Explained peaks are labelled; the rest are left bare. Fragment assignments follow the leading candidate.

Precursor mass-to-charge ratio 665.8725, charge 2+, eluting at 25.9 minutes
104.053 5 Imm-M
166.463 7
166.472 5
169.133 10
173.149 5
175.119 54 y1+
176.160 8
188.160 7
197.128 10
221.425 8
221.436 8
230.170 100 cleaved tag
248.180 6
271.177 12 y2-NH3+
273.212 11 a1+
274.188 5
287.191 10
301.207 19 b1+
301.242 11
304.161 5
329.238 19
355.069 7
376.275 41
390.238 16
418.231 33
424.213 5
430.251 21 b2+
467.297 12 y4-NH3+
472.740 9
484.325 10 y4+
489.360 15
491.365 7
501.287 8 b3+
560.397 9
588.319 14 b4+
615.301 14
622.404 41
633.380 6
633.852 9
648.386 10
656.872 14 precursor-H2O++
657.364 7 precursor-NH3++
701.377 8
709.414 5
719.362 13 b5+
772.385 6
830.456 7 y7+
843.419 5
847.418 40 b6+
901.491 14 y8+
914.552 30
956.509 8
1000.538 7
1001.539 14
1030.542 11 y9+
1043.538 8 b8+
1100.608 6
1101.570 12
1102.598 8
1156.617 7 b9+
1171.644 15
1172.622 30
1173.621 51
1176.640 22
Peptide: (+229.16)-AEASMQPVLR
Probability correct: 0.99
Mods: a TMT 6/10/11-plex tag on the N-terminus; Calculated mass: 1329.7278 Da; Mass error: +2.0 ppm; Matched intensity: 40%; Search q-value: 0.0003; Residues the ladder does not order: P7-V8

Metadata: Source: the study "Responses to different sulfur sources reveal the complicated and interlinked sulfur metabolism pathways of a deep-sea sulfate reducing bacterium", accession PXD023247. The sample derives from Oceanidesulfovibrio marinus. The sample: run type: fraction series; strain: CS1; material: cells. Digestion protease: trypsin. The measurements used Q Exactive Plus as the mass spectrometer and HCD for fragmentation.